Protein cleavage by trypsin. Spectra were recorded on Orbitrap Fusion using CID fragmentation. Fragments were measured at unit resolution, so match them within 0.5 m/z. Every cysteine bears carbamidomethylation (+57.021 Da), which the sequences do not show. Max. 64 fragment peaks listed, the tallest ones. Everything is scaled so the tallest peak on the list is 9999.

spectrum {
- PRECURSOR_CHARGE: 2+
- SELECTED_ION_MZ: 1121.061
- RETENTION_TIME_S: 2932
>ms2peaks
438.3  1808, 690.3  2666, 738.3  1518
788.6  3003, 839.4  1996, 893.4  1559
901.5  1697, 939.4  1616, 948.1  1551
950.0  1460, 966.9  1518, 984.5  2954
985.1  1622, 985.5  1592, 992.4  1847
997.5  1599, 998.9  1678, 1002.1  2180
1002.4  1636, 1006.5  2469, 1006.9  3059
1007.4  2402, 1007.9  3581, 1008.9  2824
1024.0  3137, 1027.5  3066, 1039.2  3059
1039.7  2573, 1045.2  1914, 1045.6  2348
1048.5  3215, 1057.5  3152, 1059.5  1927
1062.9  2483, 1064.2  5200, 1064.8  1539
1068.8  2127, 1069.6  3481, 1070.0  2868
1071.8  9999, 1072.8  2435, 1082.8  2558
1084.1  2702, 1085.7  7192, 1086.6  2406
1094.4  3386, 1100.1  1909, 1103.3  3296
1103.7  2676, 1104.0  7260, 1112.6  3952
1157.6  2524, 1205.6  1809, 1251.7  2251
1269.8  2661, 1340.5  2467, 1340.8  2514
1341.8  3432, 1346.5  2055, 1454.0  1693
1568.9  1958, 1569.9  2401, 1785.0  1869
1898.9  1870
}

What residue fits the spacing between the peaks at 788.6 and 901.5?
Delta = 112.9; match: leucine or isoleucine (L/I) (residue mass 113.1).

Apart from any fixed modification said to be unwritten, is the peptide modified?
Negative.

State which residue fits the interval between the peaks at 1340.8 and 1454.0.
The spacing of 113.2 matches leucine or isoleucine (L/I), whose residue mass is 113.1.

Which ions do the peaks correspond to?
438.3 y3 | 738.3 y6 | 788.6 b7 | 901.5 b8 | 1027.5 y8 | 1048.5 b18^2 | 1071.8 y18^2 | 1085.7 b10 | 1086.6 b10 iso1 | 1251.7 y10-18 | 1269.8 y10 | 1340.8 y11 | 1454.0 y12 | 1568.9 y13 | 1785.0 y15

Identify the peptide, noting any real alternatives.
VPFISEDIALECEGKDKYK (0.99)

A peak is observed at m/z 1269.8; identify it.
The peak at m/z 1269.8 belongs to y10, i.e. the last 10 residues (LECEGKDKYK), charge 1+.